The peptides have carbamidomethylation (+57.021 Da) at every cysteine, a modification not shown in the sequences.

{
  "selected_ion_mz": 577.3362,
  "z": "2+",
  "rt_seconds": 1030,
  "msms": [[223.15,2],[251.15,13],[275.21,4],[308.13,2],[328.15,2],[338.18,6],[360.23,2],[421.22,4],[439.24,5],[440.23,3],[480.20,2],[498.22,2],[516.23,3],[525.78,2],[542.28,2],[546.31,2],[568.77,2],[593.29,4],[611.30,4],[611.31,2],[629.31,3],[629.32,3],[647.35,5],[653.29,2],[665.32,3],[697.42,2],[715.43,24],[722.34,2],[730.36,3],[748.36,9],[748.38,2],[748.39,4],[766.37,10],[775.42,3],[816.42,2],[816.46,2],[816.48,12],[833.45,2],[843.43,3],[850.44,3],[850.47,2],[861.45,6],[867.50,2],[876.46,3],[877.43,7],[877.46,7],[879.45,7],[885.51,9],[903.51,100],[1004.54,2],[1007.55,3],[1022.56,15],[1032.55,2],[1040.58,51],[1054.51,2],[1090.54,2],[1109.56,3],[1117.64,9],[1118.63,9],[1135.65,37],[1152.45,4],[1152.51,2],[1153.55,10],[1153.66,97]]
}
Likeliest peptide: LHSTPETIKK, 0.99
Molecular formula: C51H88N14O16 | Monoisotopic mass: 1152.6503 Da | Intensity explained: 69% | Species: Chryseobacterium nematophagum | Precursor neutral mass: 1152.658 Da
Marked peaks:
  903.51 y8
  1153.66 parent
  1040.58 y9
  715.43 y6
  1022.56 y9-18
  251.15 b2
  816.48 y7
  766.37 b7
  748.36 b7-18
  885.51 y8-18
  879.45 b8
  861.45 b8-18
  338.18 b3
  421.22 b4-18
  275.21 y2
  1007.55 b9
  440.23 b8^2
  665.32 b6
  697.42 y6-18
  223.15 a2
  328.15 int. TPE

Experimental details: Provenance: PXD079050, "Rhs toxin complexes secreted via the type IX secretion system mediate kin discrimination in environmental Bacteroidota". The biological source of the sample is Chryseobacterium nematophagum. Recorded for this sample: material: culture supernatant (secreted proteins); genotype: wild type; time: overnight culture; extract: TCA precipitation. The protease here was trypsin. Instrument used: timsTOF HT.